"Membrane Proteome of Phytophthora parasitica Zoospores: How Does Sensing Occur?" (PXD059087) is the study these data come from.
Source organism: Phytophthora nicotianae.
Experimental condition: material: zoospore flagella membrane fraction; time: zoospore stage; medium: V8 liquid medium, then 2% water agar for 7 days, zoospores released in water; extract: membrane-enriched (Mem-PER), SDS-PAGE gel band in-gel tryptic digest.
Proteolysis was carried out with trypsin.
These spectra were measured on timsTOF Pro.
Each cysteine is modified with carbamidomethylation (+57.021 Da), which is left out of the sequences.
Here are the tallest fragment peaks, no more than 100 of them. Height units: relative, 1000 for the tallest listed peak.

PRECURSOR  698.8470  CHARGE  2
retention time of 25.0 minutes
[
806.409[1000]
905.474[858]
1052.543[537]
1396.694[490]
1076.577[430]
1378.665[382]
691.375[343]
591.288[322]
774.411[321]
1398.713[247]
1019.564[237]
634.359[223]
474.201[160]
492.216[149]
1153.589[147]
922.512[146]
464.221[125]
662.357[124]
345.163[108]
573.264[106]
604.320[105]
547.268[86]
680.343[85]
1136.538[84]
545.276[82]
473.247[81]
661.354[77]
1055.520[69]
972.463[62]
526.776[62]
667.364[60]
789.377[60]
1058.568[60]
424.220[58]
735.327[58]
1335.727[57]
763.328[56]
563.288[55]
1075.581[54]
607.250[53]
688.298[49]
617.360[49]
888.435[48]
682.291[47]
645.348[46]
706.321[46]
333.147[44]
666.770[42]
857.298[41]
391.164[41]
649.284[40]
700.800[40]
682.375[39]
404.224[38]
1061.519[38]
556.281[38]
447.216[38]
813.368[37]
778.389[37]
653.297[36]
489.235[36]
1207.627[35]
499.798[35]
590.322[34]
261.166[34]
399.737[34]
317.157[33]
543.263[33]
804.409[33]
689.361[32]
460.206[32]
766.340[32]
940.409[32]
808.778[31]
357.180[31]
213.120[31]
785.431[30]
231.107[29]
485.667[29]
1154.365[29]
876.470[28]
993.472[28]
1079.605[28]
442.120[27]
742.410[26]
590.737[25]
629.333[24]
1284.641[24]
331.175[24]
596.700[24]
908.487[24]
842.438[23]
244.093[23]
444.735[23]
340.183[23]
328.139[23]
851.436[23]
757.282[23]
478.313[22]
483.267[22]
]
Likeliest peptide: GGETFVDGPLYNK
Certainty: 99%
PTMs: none; Elemental formula: C63H93N15O21; Share of listed intensity explained: 44%; Cleavages seen: 8 of 12; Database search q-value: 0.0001; Neutral mass: 1395.679 Da
What each peak is:
  424.220 y3 +YNK
  634.359 y5 +PL
  691.375 y6 +G
  806.409 y7 +D
  905.474 y8 +V
  1052.543 y9 +F
  526.776 y9++
  1153.589 y10 +T
  244.093 b3 +GGE
  492.216 b5 +TF
  591.288 b6 +V
  763.328 b8 +DG
  1136.538 b11 +PLY
  789.377 y7-NH3
  444.735 y8-NH3++
  474.201 b5-H2O
  573.264 b6-H2O
  688.298 b7-H2O
  563.288 a6